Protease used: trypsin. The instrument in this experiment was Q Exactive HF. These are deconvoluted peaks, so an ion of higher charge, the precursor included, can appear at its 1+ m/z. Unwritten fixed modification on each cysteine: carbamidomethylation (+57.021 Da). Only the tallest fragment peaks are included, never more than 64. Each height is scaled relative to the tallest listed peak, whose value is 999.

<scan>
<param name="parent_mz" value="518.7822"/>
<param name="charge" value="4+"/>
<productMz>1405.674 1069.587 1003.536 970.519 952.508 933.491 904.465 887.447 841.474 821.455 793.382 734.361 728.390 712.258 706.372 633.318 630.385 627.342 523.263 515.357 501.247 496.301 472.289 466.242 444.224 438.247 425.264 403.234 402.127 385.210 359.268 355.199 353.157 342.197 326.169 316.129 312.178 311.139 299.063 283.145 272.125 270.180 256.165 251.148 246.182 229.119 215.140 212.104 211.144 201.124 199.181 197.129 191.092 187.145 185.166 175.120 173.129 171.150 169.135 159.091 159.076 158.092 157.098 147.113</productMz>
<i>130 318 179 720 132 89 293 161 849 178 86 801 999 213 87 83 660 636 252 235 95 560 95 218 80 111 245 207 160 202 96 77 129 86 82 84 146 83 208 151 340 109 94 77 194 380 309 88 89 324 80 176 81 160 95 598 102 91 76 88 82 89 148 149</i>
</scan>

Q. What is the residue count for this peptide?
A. Length: 20 residues.

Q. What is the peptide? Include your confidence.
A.
1) TGGHLGPNLGVVELTMALHR, probability 99%

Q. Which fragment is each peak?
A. 157.098: int(GV), 158.092: y1-NH3, 159.076: b2, 175.120: y1, 187.145: int(LT-CO), 197.129: int(LT-H2O), 201.124: int(VE-CO), 212.104: int(PN), 215.140: int(LT), 229.119: int(VE), 256.165: int(GVV), 270.180: int(LGV), 312.178: y2, 353.157: b4, 385.210: int(GVVE), 425.264: y3, 438.247: a5, 444.224: b10-NH3²⁺, 466.242: b5, 496.301: y4, 523.263: b6, 627.342: y5, 728.390: y6, 734.361: b8, 841.474: y7, 887.447: b10-NH3, 904.465: b10, 952.508: y8-H2O, 970.519: y8, 1003.536: b11, 1069.587: y9

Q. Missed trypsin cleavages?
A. No missed sites.